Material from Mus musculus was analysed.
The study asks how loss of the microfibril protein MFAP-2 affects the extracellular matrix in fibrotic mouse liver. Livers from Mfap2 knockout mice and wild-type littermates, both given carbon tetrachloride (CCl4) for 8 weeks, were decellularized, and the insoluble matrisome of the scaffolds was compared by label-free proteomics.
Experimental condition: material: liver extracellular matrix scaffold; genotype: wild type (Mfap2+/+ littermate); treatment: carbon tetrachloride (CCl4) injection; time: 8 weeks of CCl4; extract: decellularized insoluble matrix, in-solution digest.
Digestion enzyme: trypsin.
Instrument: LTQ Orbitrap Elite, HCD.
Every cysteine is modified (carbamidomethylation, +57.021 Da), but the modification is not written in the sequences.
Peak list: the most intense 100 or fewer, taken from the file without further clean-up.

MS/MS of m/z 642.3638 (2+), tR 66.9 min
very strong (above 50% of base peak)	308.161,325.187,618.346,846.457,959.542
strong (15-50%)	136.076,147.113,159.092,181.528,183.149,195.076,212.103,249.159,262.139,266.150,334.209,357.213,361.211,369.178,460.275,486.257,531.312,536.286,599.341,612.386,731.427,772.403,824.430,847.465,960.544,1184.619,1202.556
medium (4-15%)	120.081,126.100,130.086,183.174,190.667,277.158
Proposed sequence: NPLLDISAVVDK
Match confidence: very strong
Precursor error: -0.2 ppm
Share of listed intensity explained: 61%
Protein: Adenosine kinase (Adk, P55264)
Location: 30-41
Observed mass: 1282.713 Da
Peptide ends: one end was not made by the enzyme
Fragment ions: y1-NH3 = 130.086, y1 = 147.113, b2-NH3 = 195.076, b2 = 212.103, y2 = 262.139, b3-NH3 = 308.161, b3 = 325.187, y7-H2O^2+ = 357.213, y3 = 361.211, y4 = 460.275, y5 = 531.312, y6 = 618.346, y7 = 731.427, y8 = 846.457, y8 iso1 = 847.465, y9 = 959.542, y9 iso1 = 960.544